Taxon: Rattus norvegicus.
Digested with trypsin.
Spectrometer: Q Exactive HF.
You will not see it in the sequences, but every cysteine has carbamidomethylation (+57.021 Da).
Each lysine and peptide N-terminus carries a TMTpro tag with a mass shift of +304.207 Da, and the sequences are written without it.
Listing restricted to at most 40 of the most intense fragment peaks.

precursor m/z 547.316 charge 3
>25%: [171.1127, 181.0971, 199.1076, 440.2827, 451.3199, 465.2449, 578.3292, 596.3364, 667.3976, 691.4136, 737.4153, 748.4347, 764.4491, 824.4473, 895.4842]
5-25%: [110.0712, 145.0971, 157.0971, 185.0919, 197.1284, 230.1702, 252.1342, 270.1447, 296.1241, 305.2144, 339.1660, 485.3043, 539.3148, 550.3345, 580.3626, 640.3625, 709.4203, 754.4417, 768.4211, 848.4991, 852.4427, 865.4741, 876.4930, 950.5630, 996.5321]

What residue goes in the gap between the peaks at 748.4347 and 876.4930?
Observed 128.0583, residue mass 128.0586, matched to glutamine (Q).

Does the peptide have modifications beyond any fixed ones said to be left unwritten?
No reportable modification.

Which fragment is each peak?
y1 451.3199 | y2 580.3626 | y3 667.3976 | y4 764.4491 | b1 465.2449 | b2 578.3292 | b3 691.4136 | b4 748.4347 | b5 876.4930 | a2 550.3345 | a5 848.4991 | int. PS-CO 157.0971 | int. LG 171.1127 | int. PS 185.0919 | intact tag 305.2144

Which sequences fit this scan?
CLLGQPSEK
Match confidence: 0.99

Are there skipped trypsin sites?
No, none.

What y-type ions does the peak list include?
y1, y2, y3 and y4.

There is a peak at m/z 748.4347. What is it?
The peak at m/z 748.4347 comes from b4, that is, the first 4 residues (CLLG), charge 1+.

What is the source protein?
BTB/POZ domain-containing protein 8 (Btbd8, D4A0X3), residues 1160 to 1168 (not unique: other genes encoding it, 1).